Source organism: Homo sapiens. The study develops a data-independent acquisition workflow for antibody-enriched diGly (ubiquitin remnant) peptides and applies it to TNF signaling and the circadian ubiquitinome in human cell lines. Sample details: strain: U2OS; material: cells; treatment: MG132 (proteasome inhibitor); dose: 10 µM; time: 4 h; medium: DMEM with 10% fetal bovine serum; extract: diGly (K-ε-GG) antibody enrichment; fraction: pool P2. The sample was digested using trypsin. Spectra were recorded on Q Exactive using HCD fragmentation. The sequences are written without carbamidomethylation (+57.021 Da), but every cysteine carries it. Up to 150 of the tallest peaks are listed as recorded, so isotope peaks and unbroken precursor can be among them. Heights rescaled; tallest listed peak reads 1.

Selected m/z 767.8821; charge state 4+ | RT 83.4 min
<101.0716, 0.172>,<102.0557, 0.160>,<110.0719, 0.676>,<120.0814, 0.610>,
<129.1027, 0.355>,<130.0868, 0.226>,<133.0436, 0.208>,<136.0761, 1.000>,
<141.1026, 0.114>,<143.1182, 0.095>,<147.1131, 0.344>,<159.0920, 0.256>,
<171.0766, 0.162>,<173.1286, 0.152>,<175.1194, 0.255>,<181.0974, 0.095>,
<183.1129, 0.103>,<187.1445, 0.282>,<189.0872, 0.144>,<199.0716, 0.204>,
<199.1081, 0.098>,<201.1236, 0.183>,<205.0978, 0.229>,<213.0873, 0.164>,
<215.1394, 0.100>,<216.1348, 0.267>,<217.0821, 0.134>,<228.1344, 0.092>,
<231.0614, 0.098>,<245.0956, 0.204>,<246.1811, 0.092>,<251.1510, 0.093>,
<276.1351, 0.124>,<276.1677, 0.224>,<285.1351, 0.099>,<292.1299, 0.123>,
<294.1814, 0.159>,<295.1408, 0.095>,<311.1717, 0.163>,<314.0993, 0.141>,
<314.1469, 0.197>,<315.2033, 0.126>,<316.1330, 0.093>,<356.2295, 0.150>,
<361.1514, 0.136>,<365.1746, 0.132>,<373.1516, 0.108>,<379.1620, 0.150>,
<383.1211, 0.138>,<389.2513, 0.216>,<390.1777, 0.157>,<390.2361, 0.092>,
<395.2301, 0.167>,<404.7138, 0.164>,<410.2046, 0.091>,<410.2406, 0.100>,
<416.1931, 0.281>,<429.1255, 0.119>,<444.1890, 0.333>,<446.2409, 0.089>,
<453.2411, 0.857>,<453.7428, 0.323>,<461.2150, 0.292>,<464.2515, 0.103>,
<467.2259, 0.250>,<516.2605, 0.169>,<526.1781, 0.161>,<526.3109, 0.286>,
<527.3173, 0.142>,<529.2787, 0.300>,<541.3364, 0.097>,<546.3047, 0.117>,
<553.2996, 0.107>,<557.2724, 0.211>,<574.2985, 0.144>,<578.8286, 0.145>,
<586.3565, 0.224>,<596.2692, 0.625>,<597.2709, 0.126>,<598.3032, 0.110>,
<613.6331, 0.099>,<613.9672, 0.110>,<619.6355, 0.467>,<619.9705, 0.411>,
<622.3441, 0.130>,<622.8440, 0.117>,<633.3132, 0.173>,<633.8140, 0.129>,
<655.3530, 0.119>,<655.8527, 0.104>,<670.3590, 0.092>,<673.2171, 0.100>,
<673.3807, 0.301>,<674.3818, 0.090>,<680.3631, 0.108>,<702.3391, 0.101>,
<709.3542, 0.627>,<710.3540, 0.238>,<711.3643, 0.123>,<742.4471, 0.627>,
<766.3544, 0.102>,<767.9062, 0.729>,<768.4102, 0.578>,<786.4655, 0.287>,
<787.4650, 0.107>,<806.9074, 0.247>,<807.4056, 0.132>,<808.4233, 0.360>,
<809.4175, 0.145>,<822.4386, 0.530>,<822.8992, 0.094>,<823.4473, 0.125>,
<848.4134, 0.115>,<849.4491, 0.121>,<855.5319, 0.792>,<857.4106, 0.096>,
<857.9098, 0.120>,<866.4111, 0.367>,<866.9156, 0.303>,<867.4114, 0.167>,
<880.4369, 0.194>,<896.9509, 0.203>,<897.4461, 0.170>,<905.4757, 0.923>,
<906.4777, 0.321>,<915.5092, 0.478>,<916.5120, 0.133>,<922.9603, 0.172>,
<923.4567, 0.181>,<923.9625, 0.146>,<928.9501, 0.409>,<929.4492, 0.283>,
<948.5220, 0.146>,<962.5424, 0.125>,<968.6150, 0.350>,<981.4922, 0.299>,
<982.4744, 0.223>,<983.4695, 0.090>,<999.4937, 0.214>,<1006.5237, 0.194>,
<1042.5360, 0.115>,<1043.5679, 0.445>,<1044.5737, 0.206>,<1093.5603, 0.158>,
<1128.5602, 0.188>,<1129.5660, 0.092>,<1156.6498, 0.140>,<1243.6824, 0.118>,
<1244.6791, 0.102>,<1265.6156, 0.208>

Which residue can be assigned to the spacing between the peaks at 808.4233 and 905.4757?
Observed 97.0524, residue mass 97.0528, matched to proline (P).

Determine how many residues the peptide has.
Its length is 27 residues.

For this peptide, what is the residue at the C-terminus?
Lysine [K].

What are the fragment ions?
a1 (102.0557), imm(H) (110.0719), y1-H2O (129.1027), y1-NH3 (130.0868), imm(C(cam)) (133.0436), imm(Y) (136.0761), y1 (147.1131), b2-H2O (213.0873), y2 (246.1811), internal AYG (292.1299), y3-H2O (315.2033), internal SAYG (379.1620), y4 (390.2361), y8^2 (404.7138), y9^2 (453.2411), y9^2 M+1 (453.7428), b4 (467.2259), internal LCK(+114.04) (516.2605), y5 (553.2996), b5 (596.2692), b5 M+1 (597.2709), b15^3 (613.6331), b15^3 M+1 (613.9672), b6 (709.3542), b6 M+1 (710.3540), y8 (808.4233), b7 (822.4386), y16^2 (822.8992), b7 M+1 (823.4473), y17-H2O^2 (857.4106), y17-NH3^2 (857.9098), y17^2 (866.4111), y17^2 M+1 (866.9156), y17^2 M+2 (867.4114), y9 (905.4757), y9 M+1 (906.4777), y18^2 (922.9603), y18^2 M+1 (923.4567), y18^2 M+2 (923.9625), b8 (982.4744), b8 M+1 (983.4695), y10 (1006.5237), y11 (1093.5603)

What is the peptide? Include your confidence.
(+42.01)-STVHEILCK(+114.04)LSLEGDHSTPPSAYGSVK
Reliability: 99%
Probably co-isolated: ESDDPM(+15.99)AYIHFTAEGEVTFK, 3+, precursor 768.35. Ions: b2 (217.0821), y2 (294.1814), y3 (395.2301), y6 (680.3631), y9 (981.4922), y10 (1128.5602), y11 (1265.6156)